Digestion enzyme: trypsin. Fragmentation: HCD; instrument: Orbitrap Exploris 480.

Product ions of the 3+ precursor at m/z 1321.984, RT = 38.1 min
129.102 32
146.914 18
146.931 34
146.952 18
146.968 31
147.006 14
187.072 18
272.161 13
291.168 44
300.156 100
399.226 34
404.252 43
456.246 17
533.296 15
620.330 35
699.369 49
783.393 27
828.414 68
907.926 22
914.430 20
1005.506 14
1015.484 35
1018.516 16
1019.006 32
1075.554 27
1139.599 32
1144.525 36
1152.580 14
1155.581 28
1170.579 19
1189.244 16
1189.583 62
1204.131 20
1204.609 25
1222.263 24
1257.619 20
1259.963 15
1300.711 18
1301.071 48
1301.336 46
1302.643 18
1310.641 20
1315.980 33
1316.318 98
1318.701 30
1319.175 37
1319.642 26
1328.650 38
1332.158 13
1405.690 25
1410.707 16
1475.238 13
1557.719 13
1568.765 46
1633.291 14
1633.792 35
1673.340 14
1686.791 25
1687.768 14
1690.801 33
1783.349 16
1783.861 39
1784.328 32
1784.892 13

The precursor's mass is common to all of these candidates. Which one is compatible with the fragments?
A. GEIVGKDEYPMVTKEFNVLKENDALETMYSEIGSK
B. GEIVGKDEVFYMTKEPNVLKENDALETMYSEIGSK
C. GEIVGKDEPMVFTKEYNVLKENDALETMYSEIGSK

C

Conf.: very strong, 99%
Ion assignments: y3 at 291.168 | y4 at 404.252 | y5 at 533.296 | y6 at 620.330 | y7 at 783.393 | y8 at 914.430 | y9 at 1015.484 | y10 at 1144.525 | y11 at 1257.619 | y12 at 1328.650 | y14 at 1557.719 | y16^2+ at 907.926 | y27^2+ at 1568.765 | y28^2+ at 1633.291 | y29^2+ at 1690.801 | y31^2+ at 1783.349 | y32^3+ at 1222.263 | y33^3+ at 1259.963 | b2 at 187.072 | b3 at 300.156 | b4 at 399.226 | b5 at 456.246 | b7 at 699.369 | b8 at 828.414 | b11 at 1155.581 | b12 at 1302.643 | b18^2+ at 1019.006 | b19^2+ at 1075.554 | b20^2+ at 1139.599 | b21^2+ at 1204.131 | b25^2+ at 1410.707 | b26^2+ at 1475.238 | y1-H2O at 129.102 | y12-H2O at 1310.641 | y18-NH3^2+ at 1005.506 | a3 at 272.161 | parent-H2O^3+ at 1315.980 | parent-NH3^3+ at 1316.318 | y28^2+ isotope at 1633.792 | y31^2+ isotope at 1783.861